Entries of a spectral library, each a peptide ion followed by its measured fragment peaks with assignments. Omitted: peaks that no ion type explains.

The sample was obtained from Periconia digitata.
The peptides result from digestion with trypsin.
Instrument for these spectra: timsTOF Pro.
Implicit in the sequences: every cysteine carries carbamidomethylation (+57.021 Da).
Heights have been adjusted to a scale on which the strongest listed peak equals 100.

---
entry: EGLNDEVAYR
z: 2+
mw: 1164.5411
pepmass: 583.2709
mz: [321.150, 392.191, 409.216, 508.279, 511.207, 529.220, 637.328, 640.247, 641.242, 752.350, 810.353, 848.375, 849.363, 866.395, 962.445, 979.476]
intensity: [3, 3, 21, 42, 5, 5, 39, 8, 18, 64, 10, 4, 6, 100, 2, 4]
ann: ["y2-NH3", "y3-NH3", "y3", "y4", "b5-H2O", "b5", "y5", "b6-H2O", "b6-NH3", "y6", "b8-H2O", "y7-H2O", "y7-NH3", "y7", "y8-NH3", "y8"]
Confidence: very high

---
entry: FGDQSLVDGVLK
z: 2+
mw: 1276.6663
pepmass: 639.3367
mz: [260.194, 272.124, 301.111, 320.121, 385.202, 416.280, 420.184, 431.152, 448.178, 471.269, 517.201, 518.183, 531.309, 535.210, 557.297, 620.299, 630.369, 648.293, 729.353, 743.460, 747.365, 812.483, 830.493, 862.392, 919.410, 940.540, 941.526, 958.550, 990.483, 1000.467, 1018.487, 1056.554, 1073.580, 1112.594, 1113.575, 1130.599, 1277.662]
intensity: [3, 1, 2, 6, 1, 8, 4, 2, 9, 2, 5, 2, 20, 6, 2, 3, 52, 5, 2, 36, 3, 4, 74, 4, 2, 1, 11, 17, 1, 2, 3, 8, 21, 1, 8, 28, 100]
ann: ["y2", "int VDG", "int GDQ", "b3", "int LVDG", "y4", "a4", "b4-NH3", "b4", "y9-NH3++", "b5-H2O", "b5-NH3", "y5", "b5", "y11-NH3++", "a6", "y6", "b6", "b7-H2O", "y7", "b7", "y8-H2O", "y8", "b8", "b9", "y9-H2O", "y9-NH3", "y9", "a10", "b10-H2O", "b10", "y10-NH3", "y10", "y11-H2O", "y11-NH3", "y11", "p"]
Confidence: very high

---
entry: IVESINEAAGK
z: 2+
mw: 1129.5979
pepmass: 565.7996
mz: [315.166, 342.201, 346.206, 386.162, 411.217, 429.234, 457.233, 475.245, 572.259, 589.288, 656.350, 702.372, 789.403, 900.438, 918.444, 1017.513]
intensity: [1, 2, 3, 1, 3, 2, 1, 4, 3, 13, 1, 11, 36, 11, 100, 22]
ann: ["int SIN", "b3", "y4", "int NEAA", "b4-H2O", "b4", "y5-H2O", "y5", "y6-NH3", "y6", "b6", "y7", "y8", "y9-H2O", "y9", "y10"]
Confidence: very high